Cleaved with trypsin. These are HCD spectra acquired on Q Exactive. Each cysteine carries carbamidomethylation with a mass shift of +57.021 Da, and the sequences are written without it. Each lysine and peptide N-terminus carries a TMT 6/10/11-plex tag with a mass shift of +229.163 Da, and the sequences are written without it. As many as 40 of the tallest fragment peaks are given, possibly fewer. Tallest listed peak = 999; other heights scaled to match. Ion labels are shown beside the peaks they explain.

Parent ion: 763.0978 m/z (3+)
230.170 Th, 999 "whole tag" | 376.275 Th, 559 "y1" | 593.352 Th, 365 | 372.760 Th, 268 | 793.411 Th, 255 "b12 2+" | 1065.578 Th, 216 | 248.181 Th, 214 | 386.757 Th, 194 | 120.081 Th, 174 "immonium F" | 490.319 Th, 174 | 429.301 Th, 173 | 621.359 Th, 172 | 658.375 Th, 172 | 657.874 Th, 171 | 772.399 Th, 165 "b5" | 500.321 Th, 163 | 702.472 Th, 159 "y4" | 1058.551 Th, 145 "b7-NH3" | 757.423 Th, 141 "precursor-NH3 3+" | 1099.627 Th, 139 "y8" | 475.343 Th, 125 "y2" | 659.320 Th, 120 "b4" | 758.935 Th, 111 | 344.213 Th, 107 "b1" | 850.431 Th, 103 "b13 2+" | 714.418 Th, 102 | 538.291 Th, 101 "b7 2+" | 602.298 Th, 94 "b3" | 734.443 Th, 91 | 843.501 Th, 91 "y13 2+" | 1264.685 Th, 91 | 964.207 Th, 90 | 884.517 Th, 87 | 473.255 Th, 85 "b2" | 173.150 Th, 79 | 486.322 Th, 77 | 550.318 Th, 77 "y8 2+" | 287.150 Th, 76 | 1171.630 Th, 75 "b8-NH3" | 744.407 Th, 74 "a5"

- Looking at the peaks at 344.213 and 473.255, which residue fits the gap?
  Gap of 129.042 observed, consistent with residue mass 129.043 for glutamate (E).

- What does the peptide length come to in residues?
  Residues: 16.

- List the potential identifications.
  #1 NEEGIFRLPGQDNLVK | 0.99